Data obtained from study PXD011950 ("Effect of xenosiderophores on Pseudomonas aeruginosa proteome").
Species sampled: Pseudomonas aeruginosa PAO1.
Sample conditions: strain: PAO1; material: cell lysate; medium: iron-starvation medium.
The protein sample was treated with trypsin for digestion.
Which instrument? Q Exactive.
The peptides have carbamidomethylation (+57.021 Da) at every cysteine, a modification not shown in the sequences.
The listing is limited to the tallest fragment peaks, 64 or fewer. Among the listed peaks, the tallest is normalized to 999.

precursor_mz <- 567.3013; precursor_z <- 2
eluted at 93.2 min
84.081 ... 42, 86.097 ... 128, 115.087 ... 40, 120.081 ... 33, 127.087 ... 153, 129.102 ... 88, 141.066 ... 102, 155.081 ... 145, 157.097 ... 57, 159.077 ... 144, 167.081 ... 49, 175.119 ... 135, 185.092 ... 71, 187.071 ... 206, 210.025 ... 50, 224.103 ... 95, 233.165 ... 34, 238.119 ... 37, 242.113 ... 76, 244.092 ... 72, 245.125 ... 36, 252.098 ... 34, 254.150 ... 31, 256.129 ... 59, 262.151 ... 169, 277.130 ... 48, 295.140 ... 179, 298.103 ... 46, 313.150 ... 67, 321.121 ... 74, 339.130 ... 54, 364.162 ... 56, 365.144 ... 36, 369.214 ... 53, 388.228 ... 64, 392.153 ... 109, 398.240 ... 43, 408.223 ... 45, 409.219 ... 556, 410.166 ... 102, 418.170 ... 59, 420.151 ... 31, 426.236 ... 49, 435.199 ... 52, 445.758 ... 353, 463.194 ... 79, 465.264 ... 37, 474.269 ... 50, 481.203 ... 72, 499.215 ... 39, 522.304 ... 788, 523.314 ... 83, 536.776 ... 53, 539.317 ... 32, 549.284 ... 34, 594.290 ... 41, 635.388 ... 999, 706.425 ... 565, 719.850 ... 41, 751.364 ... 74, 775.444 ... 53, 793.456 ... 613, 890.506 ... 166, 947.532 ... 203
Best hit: ADGPSALIFSR (0.99)
Precursor error: +0.3 ppm
Explained intensity: 79%
Cleavages seen: 9 of 10
Source protein: Transketolase (tktA, Q9I5Y8)
Position in protein: 510-520
Organism: Pseudomonas aeruginosa
Order not shown by the fragments: A1-D2
Identified fragments:
y1 175.119
y2 262.151
y3 409.219
y4 522.304
y5 635.388
y6 706.425
y7 793.456
y8 890.506
y8++ 445.758
y9 947.532
y9++ 474.269
b2 187.071
b3 244.092
b6 499.215
y2-NH3 245.125
y7-H2O 775.444
y7-H2O++ 388.228
y9-H2O++ 465.264
b5-H2O 410.166
b6-H2O 481.203
b7-H2O 594.290
a2 159.077
internal-GP-CO 127.087
internal-GP 155.081
internal-PS-CO 157.097
internal-PS-H2O 167.081
internal-PS 185.092
internal-GPS-H2O 224.103
internal-PSA-H2O 238.119
internal-GPS 242.113
internal-PSA 256.129
internal-GPSA 313.150
internal-PSAL 369.214
Imm-L/I 86.097
Imm-F 120.081